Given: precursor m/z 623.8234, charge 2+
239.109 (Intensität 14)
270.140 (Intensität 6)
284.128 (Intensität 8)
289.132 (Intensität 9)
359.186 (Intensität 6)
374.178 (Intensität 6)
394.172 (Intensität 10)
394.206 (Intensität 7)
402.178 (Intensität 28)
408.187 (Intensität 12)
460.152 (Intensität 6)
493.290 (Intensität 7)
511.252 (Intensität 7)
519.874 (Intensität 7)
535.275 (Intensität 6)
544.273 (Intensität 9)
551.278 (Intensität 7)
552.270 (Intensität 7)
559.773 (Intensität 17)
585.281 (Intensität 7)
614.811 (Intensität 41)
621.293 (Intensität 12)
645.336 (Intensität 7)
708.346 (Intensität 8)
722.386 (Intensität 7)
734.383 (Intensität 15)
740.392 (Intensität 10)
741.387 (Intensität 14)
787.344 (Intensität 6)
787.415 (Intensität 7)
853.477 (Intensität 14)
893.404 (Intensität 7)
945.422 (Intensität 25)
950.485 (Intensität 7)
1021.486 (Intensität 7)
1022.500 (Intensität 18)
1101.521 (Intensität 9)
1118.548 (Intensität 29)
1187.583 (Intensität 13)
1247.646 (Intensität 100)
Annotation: 289.132 -> y2-H2O | 359.186 -> y6-NH3^2 | 394.172 -> y3 | 394.206 -> b4-H2O | 511.252 -> y9^2 | 559.773 -> y10^2 | 614.811 -> parent-H2O^2 | 621.293 -> y5 | 722.386 -> b7-H2O | 734.383 -> y6 | 740.392 -> b7 | 853.477 -> b8 | 1021.486 -> y9 | 1101.521 -> y10-NH3 | 1118.548 -> y10
Putative IDs:
1. KPGETLNLSC[Carbamidomethyl]K, near certain
Modifications: carbamidomethylation on C10 | Elemental formula: C52H91N15O18S | Calculated monoisotopic mass: 1245.6387 Da | Precursor mass error: -5.2 ppm | Explained intensity: 37% | Bond coverage: 6 of 10 | Precursor neutral mass: 1245.632 Da | Order not shown by the fragments: G3-T5, S9-K11

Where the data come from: Digestion protease: trypsin. Recorded on timsTOF Pro.